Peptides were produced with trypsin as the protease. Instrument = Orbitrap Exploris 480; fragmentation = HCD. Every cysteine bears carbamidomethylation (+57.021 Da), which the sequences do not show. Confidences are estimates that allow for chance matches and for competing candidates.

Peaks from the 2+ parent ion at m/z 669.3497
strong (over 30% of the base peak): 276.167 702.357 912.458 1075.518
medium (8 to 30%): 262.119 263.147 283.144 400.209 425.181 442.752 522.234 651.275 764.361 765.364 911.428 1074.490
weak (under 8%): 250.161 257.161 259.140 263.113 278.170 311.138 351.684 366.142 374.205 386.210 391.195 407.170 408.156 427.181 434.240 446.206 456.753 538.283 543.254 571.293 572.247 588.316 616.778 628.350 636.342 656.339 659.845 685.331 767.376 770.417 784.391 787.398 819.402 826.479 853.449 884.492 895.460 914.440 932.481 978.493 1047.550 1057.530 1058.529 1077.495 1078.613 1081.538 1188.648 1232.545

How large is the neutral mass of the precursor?
A neutral mass of 1336.685 Da follows from (m/z − 1.00728) × 2.

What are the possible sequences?
#1 KQPSFNPIYIM (99%)

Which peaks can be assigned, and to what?
b2 (257.161), y2 (263.147), b6++ (351.684), b7++ (400.209), b8++ (456.753), b9++ (538.283), b5-NH3 (571.293), b5 (588.316), y5 (636.342), b6-NH3 (685.331), b6 (702.357), b8-NH3 (895.460), b9-NH3 (1058.529), y9 (1081.538), b10 (1188.648)